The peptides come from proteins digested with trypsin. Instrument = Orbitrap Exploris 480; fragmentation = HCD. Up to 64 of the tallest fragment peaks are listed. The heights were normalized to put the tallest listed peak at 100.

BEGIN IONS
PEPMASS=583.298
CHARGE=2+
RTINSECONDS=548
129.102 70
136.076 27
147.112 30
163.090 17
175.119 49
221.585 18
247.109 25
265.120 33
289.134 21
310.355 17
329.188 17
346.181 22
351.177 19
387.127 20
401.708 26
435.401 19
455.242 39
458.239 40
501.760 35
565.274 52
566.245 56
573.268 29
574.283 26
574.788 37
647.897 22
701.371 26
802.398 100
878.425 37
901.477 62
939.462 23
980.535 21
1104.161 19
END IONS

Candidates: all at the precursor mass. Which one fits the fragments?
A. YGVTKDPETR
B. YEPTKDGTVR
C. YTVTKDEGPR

C, peptide YTVTKDEGPR.

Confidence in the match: very high, 99%
Matched peaks: 136.076 is imm. Y, 175.119 is y1, 247.109 is b2-H2O, 265.120 is b2, 329.188 is y3, 346.181 is b3-H2O, 351.177 is y6(2+), 401.708 is y7(2+), 458.239 is y4, 501.760 is y9(2+), 573.268 is y5, 574.283 is parent-H2O(2+), 574.788 is parent-NH3(2+), 701.371 is y6, 802.398 is y7, 901.477 is y8